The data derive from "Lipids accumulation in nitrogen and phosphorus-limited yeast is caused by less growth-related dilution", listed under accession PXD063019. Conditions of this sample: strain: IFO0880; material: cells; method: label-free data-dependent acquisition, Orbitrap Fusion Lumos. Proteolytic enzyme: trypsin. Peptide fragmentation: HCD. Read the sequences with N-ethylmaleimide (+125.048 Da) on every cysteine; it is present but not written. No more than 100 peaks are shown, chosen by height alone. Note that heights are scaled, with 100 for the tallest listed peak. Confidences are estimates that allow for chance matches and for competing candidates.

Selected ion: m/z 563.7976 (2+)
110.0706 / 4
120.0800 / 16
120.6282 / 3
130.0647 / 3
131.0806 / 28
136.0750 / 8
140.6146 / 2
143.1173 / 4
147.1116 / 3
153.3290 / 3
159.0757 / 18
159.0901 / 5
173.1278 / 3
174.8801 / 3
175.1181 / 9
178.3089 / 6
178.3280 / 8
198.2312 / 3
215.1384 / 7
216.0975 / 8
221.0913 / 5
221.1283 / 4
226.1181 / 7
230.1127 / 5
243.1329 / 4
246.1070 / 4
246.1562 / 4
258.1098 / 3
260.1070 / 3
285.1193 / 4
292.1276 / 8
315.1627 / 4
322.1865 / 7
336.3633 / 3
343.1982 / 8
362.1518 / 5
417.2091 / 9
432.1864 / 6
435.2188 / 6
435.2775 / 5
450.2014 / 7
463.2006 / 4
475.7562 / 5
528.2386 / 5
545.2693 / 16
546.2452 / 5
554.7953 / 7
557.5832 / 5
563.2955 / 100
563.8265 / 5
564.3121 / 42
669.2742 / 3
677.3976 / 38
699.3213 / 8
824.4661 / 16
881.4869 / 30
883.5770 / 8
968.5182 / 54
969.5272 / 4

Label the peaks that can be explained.
immonium F 120.0800
a2 131.0806
b2 159.0757
y1 175.1181
internal-IE-CO 215.1384
internal-ASG 216.0975
internal-IE 243.1329
b3 246.1070
b4-H2O 285.1193
internal-SGF 292.1276
y2 322.1865
b5-H2O 432.1864
y3 435.2775
b5 450.2014
y8-H2O(2+) 475.7562
b6-H2O 545.2693
precursor-H2O(2+) 554.7953
y5 677.3976
y6 824.4661
y7 881.4869
y8 968.5182
y8 iso1 969.5272

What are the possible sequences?
SASGFIELFR, probability 99%

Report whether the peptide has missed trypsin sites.
Zero missed sites.

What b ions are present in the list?
b2, b3 and b5.

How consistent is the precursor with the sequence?
Error -1.1 ppm vs. calculated m/z 563.7982.

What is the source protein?
RNA helicase (AAT19DRAFT_11595, A0A2S9ZW09, Rhodotorula toruloides), residues 1050 to 1059 (not unique: other genes encoding it, 3).